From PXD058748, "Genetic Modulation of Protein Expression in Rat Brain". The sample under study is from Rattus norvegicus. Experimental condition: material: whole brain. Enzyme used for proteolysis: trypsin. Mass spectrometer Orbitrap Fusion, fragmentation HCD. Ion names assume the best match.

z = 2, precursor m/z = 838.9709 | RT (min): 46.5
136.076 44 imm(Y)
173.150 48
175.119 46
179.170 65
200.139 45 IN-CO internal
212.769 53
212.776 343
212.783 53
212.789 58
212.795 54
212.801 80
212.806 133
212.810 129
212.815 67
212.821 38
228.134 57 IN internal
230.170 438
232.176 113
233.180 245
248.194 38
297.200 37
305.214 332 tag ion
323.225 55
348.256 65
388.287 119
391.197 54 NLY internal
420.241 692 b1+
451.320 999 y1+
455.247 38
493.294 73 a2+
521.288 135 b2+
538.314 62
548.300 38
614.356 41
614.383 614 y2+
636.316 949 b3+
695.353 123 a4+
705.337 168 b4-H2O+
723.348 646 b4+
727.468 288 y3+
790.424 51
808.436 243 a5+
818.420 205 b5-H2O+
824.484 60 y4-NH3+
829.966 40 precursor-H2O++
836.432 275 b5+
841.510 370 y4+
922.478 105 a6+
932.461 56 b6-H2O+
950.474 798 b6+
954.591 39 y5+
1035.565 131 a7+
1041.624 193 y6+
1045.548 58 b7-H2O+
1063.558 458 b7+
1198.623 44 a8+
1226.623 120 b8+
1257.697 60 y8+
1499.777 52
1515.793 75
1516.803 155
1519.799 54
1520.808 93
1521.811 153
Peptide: (+304.21)-DTDSINLYK(+304.21) - near certain
PTMs: a TMTpro tag on the N-terminus and a TMTpro tag on K9
Chemical formula: C62[13C]14H123N13[15N]4O24
Precursor error: -0.3 ppm
Share of listed intensity explained: 73%
Bond coverage: 8 of 8
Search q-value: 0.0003
Residues the ladder does not order: none